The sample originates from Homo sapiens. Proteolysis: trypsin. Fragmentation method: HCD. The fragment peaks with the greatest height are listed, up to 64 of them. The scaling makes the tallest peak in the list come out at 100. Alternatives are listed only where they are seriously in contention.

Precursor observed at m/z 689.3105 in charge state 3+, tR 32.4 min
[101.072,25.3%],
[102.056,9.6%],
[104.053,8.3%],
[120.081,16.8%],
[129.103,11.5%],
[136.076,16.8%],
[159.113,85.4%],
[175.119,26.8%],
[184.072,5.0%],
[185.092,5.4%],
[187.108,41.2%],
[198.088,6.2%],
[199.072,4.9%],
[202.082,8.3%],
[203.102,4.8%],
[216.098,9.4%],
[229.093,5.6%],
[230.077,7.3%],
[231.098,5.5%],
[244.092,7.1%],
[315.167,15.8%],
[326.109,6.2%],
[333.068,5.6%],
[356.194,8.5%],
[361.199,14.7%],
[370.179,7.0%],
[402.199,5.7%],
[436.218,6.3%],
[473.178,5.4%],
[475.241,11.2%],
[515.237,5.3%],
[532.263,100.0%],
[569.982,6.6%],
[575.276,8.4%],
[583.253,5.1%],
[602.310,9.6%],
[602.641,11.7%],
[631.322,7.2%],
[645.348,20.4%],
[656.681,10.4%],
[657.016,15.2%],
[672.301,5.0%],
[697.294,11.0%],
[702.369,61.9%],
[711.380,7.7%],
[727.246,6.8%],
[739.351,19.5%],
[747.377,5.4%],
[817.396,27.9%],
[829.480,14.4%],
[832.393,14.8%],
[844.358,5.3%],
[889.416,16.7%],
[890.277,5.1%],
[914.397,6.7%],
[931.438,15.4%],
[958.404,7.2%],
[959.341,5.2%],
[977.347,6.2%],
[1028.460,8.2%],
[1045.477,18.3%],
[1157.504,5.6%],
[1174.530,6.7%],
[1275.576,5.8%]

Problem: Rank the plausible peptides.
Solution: SVQSSNSTTENNN(deam)GLGNWR, probability 99%

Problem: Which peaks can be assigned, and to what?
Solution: {"y1": 175.12, "y2": 361.20, "y3": 475.24, "y4": 532.26, "y5": 645.35, "y6": 702.37, "y7": 817.40, "y8": 931.44, "y9": 1045.48, "y10": 1174.53, "y11": 1275.58, "b2": 187.11, "b3": 315.17, "b4": 402.20, "y4-17": 515.24, "y9-17": 1028.46, "y10-17": 1157.50, "b7-18": 672.30, "a2": 159.11, "internal-SN-18": 184.07, "internal-TT-18": 185.09, "internal-QS-18": 198.09, "internal-SN": 202.08, "internal-TT": 203.10, "internal-QS": 216.10, "internal-NN": 229.09, "internal-NN(deam)": 230.08, "internal-TE": 231.10, "internal-EN": 244.09, "imm Q": 101.07, "imm E": 102.06}

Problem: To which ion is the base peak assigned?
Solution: Peak at m/z 532.263, assigned y4: the last 4 residues (GNWR), charge 1+.

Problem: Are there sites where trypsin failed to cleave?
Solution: Missed sites: 0.